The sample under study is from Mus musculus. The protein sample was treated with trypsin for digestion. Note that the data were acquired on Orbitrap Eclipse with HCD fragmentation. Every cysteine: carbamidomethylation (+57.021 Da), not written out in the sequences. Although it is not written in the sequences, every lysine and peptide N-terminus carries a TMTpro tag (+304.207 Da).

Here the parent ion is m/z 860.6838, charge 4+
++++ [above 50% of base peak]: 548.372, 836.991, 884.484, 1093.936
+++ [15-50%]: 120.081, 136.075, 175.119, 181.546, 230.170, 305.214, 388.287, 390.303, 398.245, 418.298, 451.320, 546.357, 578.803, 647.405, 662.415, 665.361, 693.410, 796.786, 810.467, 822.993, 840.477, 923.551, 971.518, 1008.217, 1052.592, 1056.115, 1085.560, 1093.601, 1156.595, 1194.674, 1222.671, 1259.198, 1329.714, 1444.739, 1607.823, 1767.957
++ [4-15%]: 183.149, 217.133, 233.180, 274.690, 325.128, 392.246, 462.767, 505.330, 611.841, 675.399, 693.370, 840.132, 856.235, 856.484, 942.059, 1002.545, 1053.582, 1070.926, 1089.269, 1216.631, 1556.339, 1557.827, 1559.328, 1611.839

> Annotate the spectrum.
y1 = 451.320 | y2 = 548.372 | y2++ = 274.690 | y3 = 662.415 | y8 = 1222.671 | y8++ = 611.841 | y9++ = 693.370 | b1 = 392.246 | b2 = 505.330 | b4 = 693.410 | b5 = 840.477 | b6 = 971.518 | b7 = 1085.560 | b8 = 1156.595 | b4-H2O = 675.399 | immonium F = 120.081 | immonium Y = 136.075 | cleaved tag = 305.214

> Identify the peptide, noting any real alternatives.
SLSTFMNAM(ox)TASDYTIYPFSTQNPK
Confidence in the match: 0.99
Close rivals: none in contention

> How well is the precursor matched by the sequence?
Calc. m/z 860.6816, error +2.6 ppm.

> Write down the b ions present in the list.
b1, b2, b4, b5, b6, b7 and b8.